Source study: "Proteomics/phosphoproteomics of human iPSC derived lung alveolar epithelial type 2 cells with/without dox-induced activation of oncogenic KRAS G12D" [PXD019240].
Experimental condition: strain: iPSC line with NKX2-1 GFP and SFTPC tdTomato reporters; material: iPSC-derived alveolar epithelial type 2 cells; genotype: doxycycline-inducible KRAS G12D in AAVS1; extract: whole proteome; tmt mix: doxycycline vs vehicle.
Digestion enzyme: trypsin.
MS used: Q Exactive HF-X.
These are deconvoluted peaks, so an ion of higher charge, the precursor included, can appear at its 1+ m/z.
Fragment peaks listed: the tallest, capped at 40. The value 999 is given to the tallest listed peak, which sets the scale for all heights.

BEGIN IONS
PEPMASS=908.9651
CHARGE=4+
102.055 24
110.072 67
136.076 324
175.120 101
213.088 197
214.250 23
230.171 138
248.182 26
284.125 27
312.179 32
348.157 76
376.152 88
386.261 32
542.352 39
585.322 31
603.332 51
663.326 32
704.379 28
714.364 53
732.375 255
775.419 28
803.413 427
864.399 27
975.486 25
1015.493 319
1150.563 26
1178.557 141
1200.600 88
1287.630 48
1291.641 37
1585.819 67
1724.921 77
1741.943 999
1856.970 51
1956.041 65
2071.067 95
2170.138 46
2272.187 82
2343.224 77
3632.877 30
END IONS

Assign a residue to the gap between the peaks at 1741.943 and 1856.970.
Spacing 115.027 -> aspartate (D), residue mass 115.027.

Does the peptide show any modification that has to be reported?
Yes, it bears a TMT 6/10/11-plex tag on the N-terminus, a TMT 6/10/11-plex tag on K18 and carbamidomethylation on C23.

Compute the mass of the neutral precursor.
Subtract 1.00728 from the m/z and multiply the result by 4: 3631.831 Da.

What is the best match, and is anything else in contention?
[TMT6plex]-NTGTEAPDYLATVDVDPK[TMT6plex]SPQYC[Carbamidomethyl]QVIHR
Posterior probability: 99%

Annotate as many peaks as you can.
y1: 175.120
y2: 312.179
y7: 975.486
y9: 1200.600
y10: 1287.630
y12: 1741.943
y13: 1856.970
y14: 1956.041
y15: 2071.067
y16: 2170.138
b4: 603.332
b5: 732.375
b6: 803.413
b8: 1015.493
b9: 1178.557
b10: 1291.641
y12-NH3: 1724.921
b4-H2O: 585.322
b5-H2O: 714.364
a5: 704.379
a6: 775.419
a9: 1150.563
p: 3632.877
int(PD): 213.088
int(APD): 284.125
int(PDY): 376.152
int(PK[TMT6plex]S): 542.352
E immonium: 102.055
H immonium: 110.072
Y immonium: 136.076
cleaved tag: 230.171

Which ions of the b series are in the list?
b4, b5, b6, b8, b9 and b10.

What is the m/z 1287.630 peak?
The peak at m/z 1287.630 is y10: the last 10 residues (SPQYCQVIHR), charge 1+.

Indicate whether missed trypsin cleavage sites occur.
Yes, 1: after K18.

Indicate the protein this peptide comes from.
Methanethiol oxidase (SELENBP1, Q13228), residues 35 to 62.